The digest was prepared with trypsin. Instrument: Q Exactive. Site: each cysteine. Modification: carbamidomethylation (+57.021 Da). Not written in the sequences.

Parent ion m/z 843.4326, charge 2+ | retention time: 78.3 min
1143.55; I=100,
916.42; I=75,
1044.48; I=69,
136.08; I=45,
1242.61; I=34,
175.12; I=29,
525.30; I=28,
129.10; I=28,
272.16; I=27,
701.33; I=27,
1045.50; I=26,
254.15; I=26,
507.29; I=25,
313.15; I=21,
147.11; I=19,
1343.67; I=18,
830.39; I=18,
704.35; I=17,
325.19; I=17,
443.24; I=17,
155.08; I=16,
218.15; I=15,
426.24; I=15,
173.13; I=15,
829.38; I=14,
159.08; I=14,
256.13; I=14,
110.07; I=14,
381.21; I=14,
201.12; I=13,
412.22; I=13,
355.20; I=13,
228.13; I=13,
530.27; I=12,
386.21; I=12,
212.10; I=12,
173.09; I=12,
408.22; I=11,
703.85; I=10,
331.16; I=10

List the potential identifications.
LGTATVVQSQGNSGPGGR
Probability correct: 0.99

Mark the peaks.
155.08 (internal GP), 159.08 (internal GT), 173.09 (internal TA), 173.13 (internal TV-CO), 175.12 (y1), 201.12 (internal TV), 212.10 (internal GPG), 228.13 (internal VQ), 254.15 (b3-H2O), 272.16 (b3), 325.19 (b4-H2O), 331.16 (internal GTAT), 386.21 (y4), 426.24 (b5-H2O), 443.24 (y5), 525.30 (b6-H2O), 530.27 (y6), 701.33 (y8), 829.38 (y9), 916.42 (y10), 1044.48 (y11), 1143.55 (y12), 1242.61 (y13), 1343.67 (y14)

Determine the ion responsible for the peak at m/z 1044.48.
Peak m/z 1044.48 -> y11: the last 11 residues (QSQGNSGPGGR), charge 1+.

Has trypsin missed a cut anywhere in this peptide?
Missed cleavages: none.

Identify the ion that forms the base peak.
It is y12 at m/z 1143.55: the last 12 residues (VQSQGNSGPGGR), charge 1+.

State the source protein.
N-acetyltransferase YedL (L490_1983, A0ABR4RCR4), residues 36 to 53.